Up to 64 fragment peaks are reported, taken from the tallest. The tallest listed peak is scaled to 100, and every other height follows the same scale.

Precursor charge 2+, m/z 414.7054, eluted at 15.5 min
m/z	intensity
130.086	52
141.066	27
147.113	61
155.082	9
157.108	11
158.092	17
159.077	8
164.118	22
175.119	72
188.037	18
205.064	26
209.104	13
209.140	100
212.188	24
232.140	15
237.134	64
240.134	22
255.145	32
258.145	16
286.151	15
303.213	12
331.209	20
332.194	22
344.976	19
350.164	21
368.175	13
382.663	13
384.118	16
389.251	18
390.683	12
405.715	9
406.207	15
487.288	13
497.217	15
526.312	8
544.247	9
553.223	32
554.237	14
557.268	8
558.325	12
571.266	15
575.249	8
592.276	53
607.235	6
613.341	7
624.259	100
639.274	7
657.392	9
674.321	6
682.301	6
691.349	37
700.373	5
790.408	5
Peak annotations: y1 (147.113); y3 (332.194); y5 (592.276); y6 (691.349); b2 (237.134); b3 (368.175); b4 (497.217); b5 (554.237); b6 (682.301); y1-NH3 (130.086); y2-NH3 (258.145); y5-NH3 (575.249); y6-NH3 (674.321); b3-H2O (350.164); a2 (209.140)
Suggested sequence: HVMEGQK
ID confidence: 0.99
Modifications: none; Theoretical neutral mass: 827.3960 Da; Mass error: +0.3 ppm; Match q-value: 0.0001; Neutral mass: 827.396 Da

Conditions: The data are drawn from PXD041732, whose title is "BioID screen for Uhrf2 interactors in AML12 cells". Organism(s): Mus musculus. The study asks which proteins interact with the ubiquitin ligase Uhrf2 in hepatocytes, since Uhrf2 regulates liver regeneration. AML12 cells with doxycycline-inducible Uhrf2-BioID were biotin-labelled, some also treated with the proteasome inhibitor MG-132, and biotinylated proteins were pulled down with streptavidin for mass spectrometry. Recorded for this sample: strain: AML12; material: hepatocyte cell line cells; genotype: doxycycline-inducible Uhrf2-BioID; treatment: doxycycline + MG-132; dose: doxycycline 10 ug/ml, MG-132 5 uM; medium: DMEM, 10% FBS, 1% penicillin/streptomycin, 50 uM biotin; extract: streptavidin pull-down of biotinylated proteins. For digestion, trypsin was used. These spectra were measured on Q Exactive HF.